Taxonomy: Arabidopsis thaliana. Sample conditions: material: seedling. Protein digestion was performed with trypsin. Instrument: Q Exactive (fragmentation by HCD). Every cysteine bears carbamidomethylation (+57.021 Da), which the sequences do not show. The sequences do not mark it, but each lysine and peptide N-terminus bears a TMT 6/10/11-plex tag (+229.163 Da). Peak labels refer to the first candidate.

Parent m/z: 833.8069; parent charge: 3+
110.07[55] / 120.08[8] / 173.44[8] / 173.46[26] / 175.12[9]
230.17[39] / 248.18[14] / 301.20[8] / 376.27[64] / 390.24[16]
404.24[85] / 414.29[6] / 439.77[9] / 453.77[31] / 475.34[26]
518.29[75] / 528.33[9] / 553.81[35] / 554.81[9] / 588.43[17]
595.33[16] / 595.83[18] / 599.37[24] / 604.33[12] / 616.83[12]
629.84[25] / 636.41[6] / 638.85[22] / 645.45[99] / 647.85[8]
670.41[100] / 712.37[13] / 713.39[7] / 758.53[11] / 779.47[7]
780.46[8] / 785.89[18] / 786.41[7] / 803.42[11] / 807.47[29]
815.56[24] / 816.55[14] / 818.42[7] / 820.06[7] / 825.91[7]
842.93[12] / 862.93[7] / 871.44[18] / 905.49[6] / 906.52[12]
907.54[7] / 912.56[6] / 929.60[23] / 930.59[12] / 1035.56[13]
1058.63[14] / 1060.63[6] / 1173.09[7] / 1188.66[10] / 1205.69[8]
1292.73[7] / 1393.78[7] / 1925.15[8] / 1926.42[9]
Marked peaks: 376.27 y1+ +K, 475.34 y2+ +V, 588.43 y3+ +L, 645.45 y4+ +G, 758.53 y5+ +I, 815.56 y6+ +G, 929.60 y7+ +N, 1058.63 y8+ +E, 1205.69 y9+ +F, 1292.73 y10+ +S, 1393.78 y11+ +T, 301.20 b1+ +A, 414.29 b2+ +I, 528.33 b3+ +N, 599.37 b4+ +A, 670.41 b5+ +A, 807.47 b6+ +H, 404.24 b6++, 906.52 b7+ +V, 453.77 b7++, 1035.56 b8+ +E, 518.29 b8++, 553.81 b9++ +A, 604.33 b10++ +T, 647.85 b11++ +S, 785.89 b13++ +FE, 842.93 b14++ +N, 871.44 b15++ +G, 912.56 y7-NH3+, 1188.66 y9-NH3+, 595.33 b10-H2O++, 595.83 b10-NH3++, 638.85 b11-H2O++, 712.37 b12-H2O++, 862.93 b15-NH3++, 779.47 a6+, 110.07 Imm-H, 120.08 Imm-F, 230.17 whole tag
Match: AINAAHVEATSFENGIGLVK (confidence 0.99)
PTMs: only the fixed ones; Chemical formula: C106[13C]8H185N27[15N]2O33; Monoisotopic mass: 2498.3899 Da; Matched intensity: 80%; Observed mass: 2498.399 Da